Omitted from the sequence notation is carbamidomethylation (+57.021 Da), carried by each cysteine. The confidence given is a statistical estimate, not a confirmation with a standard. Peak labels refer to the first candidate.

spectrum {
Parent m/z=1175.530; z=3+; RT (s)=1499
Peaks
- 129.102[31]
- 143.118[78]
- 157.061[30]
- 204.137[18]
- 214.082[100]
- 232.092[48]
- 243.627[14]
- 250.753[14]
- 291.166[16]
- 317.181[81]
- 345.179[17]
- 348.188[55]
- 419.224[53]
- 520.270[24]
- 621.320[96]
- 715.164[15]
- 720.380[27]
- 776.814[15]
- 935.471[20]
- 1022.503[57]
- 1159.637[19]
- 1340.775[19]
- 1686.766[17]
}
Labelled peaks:
b3-H2O	214.08
y7	621.32
a4	317.18
y11	1022.50
y4	348.19
y5	419.22
b3	232.09
y1-H2O	129.10
b2-H2O	157.06
y8	720.38
y6	520.27
y10	935.47
y2	204.14
b4	345.18
y3	291.17
ID: SSGISSQN[Deamidated]SSTSDGDRSVSSQSSSSVSSQVTTAGSGK
Conf.: less likely
Runners-up: SSGISSQNSSTSDGDRSVSSQ[Deamidated]SSSSVSSQVTTAGSGK, less likely; SSGISSQ[Deamidated]NSSTSDGDRSVSSQSSSSVSSQVTTAGSGK, less likely; SSGISSQNSSTSDGDRSVSSQSSSSVSSQVTTAGSGK selected as M+1, less likely
Protein match: CDKN2A-interacting protein (CDKN2AIP, Q9NXV6) | Taxon: Homo sapiens | Observed mass: 3523.568 Da

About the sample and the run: Source species: Homo sapiens. Sample details: material: primary fibroblasts; treatment: untreated control; extract: nuclear protein fraction; method: LC-MS/MS Q Exactive, data-dependent, label-free. The proteins were cleaved with trypsin. Acquired with HCD fragmentation.